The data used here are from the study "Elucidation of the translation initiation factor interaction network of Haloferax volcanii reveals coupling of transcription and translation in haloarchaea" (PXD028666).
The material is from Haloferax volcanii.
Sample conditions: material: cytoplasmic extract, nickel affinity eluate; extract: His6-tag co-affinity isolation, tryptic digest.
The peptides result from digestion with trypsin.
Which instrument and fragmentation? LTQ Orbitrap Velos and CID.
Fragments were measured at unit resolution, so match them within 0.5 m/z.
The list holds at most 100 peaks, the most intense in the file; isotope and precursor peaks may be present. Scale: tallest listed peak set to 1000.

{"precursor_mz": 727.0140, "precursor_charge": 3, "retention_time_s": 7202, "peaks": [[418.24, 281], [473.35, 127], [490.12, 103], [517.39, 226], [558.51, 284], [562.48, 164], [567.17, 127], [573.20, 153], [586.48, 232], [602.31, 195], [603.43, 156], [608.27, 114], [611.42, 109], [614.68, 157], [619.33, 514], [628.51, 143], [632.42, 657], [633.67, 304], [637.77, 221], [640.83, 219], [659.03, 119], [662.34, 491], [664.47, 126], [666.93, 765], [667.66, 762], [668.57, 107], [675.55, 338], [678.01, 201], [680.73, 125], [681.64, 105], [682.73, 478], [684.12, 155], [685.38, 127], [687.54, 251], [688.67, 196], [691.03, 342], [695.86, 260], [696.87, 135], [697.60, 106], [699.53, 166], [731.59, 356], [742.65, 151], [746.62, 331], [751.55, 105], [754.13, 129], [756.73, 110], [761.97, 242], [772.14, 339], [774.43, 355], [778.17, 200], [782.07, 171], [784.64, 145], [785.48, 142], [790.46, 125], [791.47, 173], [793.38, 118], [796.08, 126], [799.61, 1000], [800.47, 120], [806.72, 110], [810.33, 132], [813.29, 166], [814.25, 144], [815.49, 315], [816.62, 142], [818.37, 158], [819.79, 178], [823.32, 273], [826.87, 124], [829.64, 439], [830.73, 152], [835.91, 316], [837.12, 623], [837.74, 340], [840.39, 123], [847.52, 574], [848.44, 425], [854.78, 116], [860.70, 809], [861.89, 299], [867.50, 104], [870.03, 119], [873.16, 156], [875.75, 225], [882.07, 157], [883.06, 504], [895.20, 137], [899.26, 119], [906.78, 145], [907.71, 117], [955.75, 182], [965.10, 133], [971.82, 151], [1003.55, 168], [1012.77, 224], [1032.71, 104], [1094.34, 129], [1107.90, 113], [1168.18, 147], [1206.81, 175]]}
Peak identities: 418.24 -> y_3; 517.39 -> y_4; 562.48 -> b_5; 632.42 -> y_5; 666.93 -> y_11^2; 675.55 -> b_6; 731.59 -> y_6; 746.62 -> b_7; 774.43 -> b_14^2; 847.52 -> b_8; 860.70 -> y_7; 861.89 -> y_7 isotope; 1206.81 -> b_11
Interpretation: M(+15.99)DIADIATPDFIEVDVNER
Probability correct: 0.99
Other contenders: none found
PTMs: oxidation on M1; Molecular formula: C93H147N23O35S; Precursor error: +2.3 ppm; Bond coverage: 10 of 18; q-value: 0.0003; Residues the ladder does not order: M1-D5, P9-F11, N17-R19